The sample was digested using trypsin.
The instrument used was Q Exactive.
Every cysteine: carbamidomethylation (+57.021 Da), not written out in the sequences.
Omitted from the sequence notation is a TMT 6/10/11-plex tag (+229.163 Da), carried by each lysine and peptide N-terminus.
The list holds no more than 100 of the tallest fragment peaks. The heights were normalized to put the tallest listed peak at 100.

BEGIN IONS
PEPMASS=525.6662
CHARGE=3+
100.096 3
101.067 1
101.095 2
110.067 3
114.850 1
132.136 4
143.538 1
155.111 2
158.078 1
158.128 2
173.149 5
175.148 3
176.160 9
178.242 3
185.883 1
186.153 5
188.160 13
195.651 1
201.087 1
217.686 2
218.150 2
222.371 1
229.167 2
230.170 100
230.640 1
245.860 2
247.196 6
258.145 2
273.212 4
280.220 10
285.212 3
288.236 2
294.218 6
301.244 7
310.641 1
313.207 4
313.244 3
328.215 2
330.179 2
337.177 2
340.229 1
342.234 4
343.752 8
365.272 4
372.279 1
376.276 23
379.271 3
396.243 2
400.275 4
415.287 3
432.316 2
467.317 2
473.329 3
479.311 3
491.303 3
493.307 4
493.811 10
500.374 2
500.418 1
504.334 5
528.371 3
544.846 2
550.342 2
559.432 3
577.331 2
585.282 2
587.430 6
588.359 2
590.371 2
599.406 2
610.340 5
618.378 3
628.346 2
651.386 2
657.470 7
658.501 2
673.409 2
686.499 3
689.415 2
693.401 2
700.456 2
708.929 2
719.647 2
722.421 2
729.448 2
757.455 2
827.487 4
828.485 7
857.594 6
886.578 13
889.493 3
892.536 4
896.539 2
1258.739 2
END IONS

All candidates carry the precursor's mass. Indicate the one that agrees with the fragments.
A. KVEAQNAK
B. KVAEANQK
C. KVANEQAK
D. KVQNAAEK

B, sequence KVAEANQK. Looking at matched b and y ions, we get 8 for A, 12 for B, 7 for C and 6 for D.

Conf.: high
Identified fragments:
- intact tag, 230.17
- b1 2+, 294.22
- b2 2+, 343.75
- y1, 376.28
- b3 2+, 379.27
- b5 2+, 479.31
- y2, 504.33
- a1, 559.43
- b1, 587.43
- y3, 618.38
- a2, 658.50
- b2, 686.50
- y4, 689.42
- b4, 886.58
- y6, 889.49